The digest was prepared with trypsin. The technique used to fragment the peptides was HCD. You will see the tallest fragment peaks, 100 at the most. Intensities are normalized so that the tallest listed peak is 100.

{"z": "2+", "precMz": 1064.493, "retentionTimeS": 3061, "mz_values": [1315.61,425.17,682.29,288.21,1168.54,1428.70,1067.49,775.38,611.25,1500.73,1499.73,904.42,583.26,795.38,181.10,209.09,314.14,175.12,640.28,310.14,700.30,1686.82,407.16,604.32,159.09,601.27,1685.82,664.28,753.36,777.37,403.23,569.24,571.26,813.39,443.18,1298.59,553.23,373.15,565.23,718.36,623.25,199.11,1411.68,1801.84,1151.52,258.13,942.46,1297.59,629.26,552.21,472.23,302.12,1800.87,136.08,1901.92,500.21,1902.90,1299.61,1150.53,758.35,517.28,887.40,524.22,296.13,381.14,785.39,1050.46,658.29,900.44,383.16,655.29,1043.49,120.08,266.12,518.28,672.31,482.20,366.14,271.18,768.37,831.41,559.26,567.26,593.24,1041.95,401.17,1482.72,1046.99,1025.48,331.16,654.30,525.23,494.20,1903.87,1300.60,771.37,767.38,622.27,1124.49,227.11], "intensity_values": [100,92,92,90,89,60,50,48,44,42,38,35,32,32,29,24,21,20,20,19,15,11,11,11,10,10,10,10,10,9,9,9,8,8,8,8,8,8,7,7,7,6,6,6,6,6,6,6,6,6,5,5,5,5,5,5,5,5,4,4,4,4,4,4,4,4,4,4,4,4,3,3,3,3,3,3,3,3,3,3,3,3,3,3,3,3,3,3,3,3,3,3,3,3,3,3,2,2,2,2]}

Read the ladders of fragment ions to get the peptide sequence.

The precursor appears at m/z 1064.493 with charge 2+; its neutral mass is 2126.971 Da.

y series, C-terminal end first, starting from the mass of water plus a proton (19.018):
y1 175.12: +156.10 = R
y2 288.21: +113.09 = L/I
y3 403.23: +115.02 = D
y4 517.28: +114.05 = N
y5 604.32: +87.04 = S
y6 718.36: +114.04 = N
y7 775.38: +57.02 = G
y8 904.42: +129.04 = E
y9 1067.49: +163.07 = Y
y10 1168.54: +101.05 = T
y11 1315.61: +147.07 = F
y12 1428.70: +113.09 = L/I
y13 1499.73: +71.03 = A
y14 1685.82: +186.09 = W
Between the last y ion and the whole peptide (MH+): 442.16 = unidentified residues

The b series is read from the N-terminus and starts from a proton (1.007):
b2 227.11: +226.10 = tentatively E + P, order unknown
b4 443.18: +216.07 = tentatively D + T, or E + S, order unknown
b5 629.26: +186.08 = W
b6 700.30: +71.04 = A
b7 813.39: +113.09 = L/I

Combined: <226.10><216.07>WALFTYEGNSNDLR. These steps give only the mass of each gap. I and L are not distinguished.

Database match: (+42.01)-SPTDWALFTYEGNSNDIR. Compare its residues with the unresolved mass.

226.10: (+42.01)-SP, 226.095 by calculation
216.07: TD, 216.075 by calculation
The whole peptide comes to 2126.955 Da, against 2126.971 measured.

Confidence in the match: 99%
Fragment matches: 120.08: Imm-F, 136.08: Imm-Y, 159.09: Imm-W, 175.12: y1, 199.11: a2, 209.09: b2-18, 227.11: b2, 258.13: int. WA, 271.18: y2-17, 288.21: y2, 296.13: int. PTD-18, 302.12: int. DW, 310.14: b3-18, 314.14: int. PTD, 373.15: int. DWA, 403.23: y3, 425.17: b4-18, 443.18: b4, 517.28: y4, 571.26: int. PTDWA, 601.27: a5, 604.32: y5, 611.25: b5-18, 629.26: b5, 672.31: a6, 682.29: b6-18, 700.30: b6, 718.36: y6, 758.35: y7-17, 775.38: y7, 785.39: a7, 795.38: b7-18, 813.39: b7, 887.40: y8-17, 904.42: y8, 942.46: b8-18, 1043.49: b9-18, 1050.46: y9-17, 1067.49: y9, 1150.53: y10-18, 1151.52: y10-17, 1168.54: y10, 1297.59: y11-18, 1298.59: y11-17, 1315.61: y11, 1411.68: y12-17, 1428.70: y12, 1499.73: y13, 1500.73: y13 isotope, 1685.82: y14, 1686.82: y14 isotope